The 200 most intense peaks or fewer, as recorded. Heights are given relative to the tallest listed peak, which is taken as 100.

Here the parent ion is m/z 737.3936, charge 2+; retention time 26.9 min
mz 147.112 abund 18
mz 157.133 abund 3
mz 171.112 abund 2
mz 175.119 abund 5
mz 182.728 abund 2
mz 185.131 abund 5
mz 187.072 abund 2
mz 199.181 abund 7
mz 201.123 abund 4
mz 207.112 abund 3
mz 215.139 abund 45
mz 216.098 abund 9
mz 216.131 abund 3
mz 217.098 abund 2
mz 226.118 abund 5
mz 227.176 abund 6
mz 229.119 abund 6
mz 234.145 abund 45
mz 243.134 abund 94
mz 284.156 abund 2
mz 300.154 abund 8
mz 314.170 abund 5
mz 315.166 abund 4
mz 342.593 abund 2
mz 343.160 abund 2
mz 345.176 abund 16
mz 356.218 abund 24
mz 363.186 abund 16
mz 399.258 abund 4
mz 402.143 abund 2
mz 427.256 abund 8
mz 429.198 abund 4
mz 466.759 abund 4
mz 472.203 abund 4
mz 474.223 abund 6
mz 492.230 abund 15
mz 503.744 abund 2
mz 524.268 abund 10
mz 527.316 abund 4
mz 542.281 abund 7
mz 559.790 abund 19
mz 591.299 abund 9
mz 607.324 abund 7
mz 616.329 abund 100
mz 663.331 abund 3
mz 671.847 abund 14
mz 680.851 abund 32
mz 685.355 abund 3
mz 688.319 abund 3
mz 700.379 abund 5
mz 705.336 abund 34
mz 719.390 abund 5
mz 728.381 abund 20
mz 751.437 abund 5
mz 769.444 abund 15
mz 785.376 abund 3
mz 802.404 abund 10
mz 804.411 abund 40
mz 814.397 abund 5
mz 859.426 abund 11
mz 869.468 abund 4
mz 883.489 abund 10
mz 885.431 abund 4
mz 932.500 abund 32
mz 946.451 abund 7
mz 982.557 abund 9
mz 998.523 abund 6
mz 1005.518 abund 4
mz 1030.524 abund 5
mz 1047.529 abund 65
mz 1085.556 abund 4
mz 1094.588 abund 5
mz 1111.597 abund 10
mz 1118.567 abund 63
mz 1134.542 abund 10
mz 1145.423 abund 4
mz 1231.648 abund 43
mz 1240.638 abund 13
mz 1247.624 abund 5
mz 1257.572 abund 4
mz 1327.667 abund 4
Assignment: LELADKVNVEESK - 0.99
PTMs: none
Molecular formula: C63H108N16O24
Calculated monoisotopic mass: 1472.7722 Da
Precursor mass error: +0.3 ppm
Bond coverage: 12 of 12
Neutral mass: 1472.773 Da
Residues the ladder does not order: none
Peak identities: 147.112: y1, 187.072: AD internal, 201.123: VE-CO internal, 215.139: a2, 216.131: y2-H2O, 229.119: VE internal, 234.145: y2, 243.134: b2, 300.154: LAD internal, 314.170: ELA internal, 315.166: ADK internal, 343.160: NVE internal, 345.176: y3-H2O, 356.218: b3, 363.186: y3, 399.258: a4, 427.256: b4, 429.198: ELAD internal, 466.759: y8^2, 472.203: NVEE internal, 474.223: y4-H2O, 492.230: y4, 524.268: y9^2, 542.281: b5, 559.790: y10^2, 591.299: y5, 607.324: y11-H2O^2, 616.329: y11^2, 671.847: y12-H2O^2, 680.851: y12^2, 688.319: y6-NH3, 705.336: y6, 728.381: precursor-H2O^2, 751.437: b7-H2O, 769.444: b7, 804.411: y7, 883.489: b8, 932.500: y8, 982.557: b9, 1047.529: y9, 1111.597: b10, 1118.567: y10, 1231.648: y11, 1240.638: b11, 1327.667: b12

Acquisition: The sample originates from Arabidopsis thaliana. For digestion, trypsin was used. MS used: Q Exactive.